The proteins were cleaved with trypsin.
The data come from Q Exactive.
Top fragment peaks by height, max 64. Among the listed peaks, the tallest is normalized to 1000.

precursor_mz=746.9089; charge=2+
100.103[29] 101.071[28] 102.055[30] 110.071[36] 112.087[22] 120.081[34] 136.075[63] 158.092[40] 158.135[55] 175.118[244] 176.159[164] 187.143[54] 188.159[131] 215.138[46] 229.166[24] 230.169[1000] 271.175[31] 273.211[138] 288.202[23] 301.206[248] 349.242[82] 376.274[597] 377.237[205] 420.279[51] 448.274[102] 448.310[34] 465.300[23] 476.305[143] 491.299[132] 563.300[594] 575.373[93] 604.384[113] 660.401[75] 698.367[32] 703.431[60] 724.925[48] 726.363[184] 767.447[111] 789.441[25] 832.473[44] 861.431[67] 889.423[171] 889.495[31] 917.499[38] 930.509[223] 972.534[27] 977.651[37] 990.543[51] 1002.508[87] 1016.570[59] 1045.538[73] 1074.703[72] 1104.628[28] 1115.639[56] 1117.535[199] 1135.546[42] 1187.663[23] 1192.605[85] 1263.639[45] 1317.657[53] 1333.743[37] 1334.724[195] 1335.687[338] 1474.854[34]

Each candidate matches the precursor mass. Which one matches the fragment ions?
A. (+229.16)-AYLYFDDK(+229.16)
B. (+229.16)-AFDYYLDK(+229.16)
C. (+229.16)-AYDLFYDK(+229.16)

Choice B, (+229.16)-AFDYYLDK(+229.16). b and y ion matches: 6 for A, 14 for B and 6 for C.

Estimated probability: 99%
Ion assignments: y1 +K(+229.16) = 376.274; y2 +D = 491.299; y3 +L = 604.384; y4 +Y = 767.447; y5 +Y = 930.509; y6 +D = 1045.538; y7 +F = 1192.605; b1 +(+229.16)-A = 301.206; b2 +F = 448.274; b3 +D = 563.300; b4 +Y = 726.363; b5 +Y = 889.423; b6 +L = 1002.508; b7 +D = 1117.535; a1 = 273.211; a2 = 420.279; a4 = 698.367; a5 = 861.431; imm. F = 120.081; imm. Y = 136.075; whole tag = 230.169